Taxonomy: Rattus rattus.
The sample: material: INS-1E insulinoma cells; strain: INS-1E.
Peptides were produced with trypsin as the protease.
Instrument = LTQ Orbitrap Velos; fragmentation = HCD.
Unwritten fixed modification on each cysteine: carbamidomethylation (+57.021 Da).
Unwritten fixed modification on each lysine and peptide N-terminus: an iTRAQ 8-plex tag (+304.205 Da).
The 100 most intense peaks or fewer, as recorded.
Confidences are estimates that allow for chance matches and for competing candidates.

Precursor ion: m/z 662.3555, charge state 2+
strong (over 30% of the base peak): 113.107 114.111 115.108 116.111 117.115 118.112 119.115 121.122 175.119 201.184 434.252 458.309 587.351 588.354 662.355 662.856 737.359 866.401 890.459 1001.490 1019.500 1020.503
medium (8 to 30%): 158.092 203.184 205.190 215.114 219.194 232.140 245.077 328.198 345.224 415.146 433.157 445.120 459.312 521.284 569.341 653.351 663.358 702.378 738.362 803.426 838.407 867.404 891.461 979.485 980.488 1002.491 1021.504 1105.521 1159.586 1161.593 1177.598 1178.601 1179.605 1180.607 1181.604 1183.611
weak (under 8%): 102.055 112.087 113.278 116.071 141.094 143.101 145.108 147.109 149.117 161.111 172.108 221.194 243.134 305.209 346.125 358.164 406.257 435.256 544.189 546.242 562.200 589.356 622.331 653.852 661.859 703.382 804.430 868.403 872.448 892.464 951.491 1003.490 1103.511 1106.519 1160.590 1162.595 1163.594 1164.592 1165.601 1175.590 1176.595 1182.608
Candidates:
1) ESTDEILGR (prob. 0.99)
Elemental formula: C48[13C]7H94N15[15N]O21; Precursor error: -1.5 ppm; Share of listed intensity explained: 72%; Cleavages seen: 8 of 8; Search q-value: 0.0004; Measured neutral mass: 1322.696 Da; Residues the ladder does not order: none
Marked peaks: 662.355 = prec++, 587.351 = y5, 117.115 = tag reporter, 890.459 = y8, 866.401 = b5, 662.856 = prec++ isotope, 121.122 = tag reporter, 119.115 = tag reporter, 118.112 = tag reporter, 434.252 = b1, 113.107 = tag reporter, 116.111 = tag reporter, 175.119 = y1, 115.108 = tag reporter, 737.359 = b4, 114.111 = tag reporter, 458.309 = y4, 588.354 = y5 isotope, 891.461 = y8 isotope, 328.198 = y3-NH3, 979.485 = b6, 867.404 = b5 isotope, 215.114 = y2-NH3, 345.224 = y3, 663.358 = prec++ 2nd isotope, 158.092 = y1-NH3, 232.140 = y2, 803.426 = y7, 702.378 = y6, 738.362 = b4 isotope, 569.341 = y5-H2O, 433.157 = int(STDE), 838.407 = a5, 245.077 = int(DE), 521.284 = b2, 459.312 = y4 isotope, 980.488 = b6 isotope, 653.351 = prec-H2O++, 112.087 = Imm-R-NH3, 346.125 = int(TDE), 406.257 = a1, 435.256 = b1 isotope, 804.430 = y7 isotope, 653.852 = prec-H2O++ isotope, 951.491 = a6, 622.331 = b3, 102.055 = Imm-E, 892.464 = y8 2nd isotope, 703.382 = y6 isotope, 872.448 = y8-H2O, 243.134 = int(EI), 358.164 = int(DEI), 868.403 = b5 2nd isotope, 305.209 = tag ion, 589.356 = y5 2nd isotope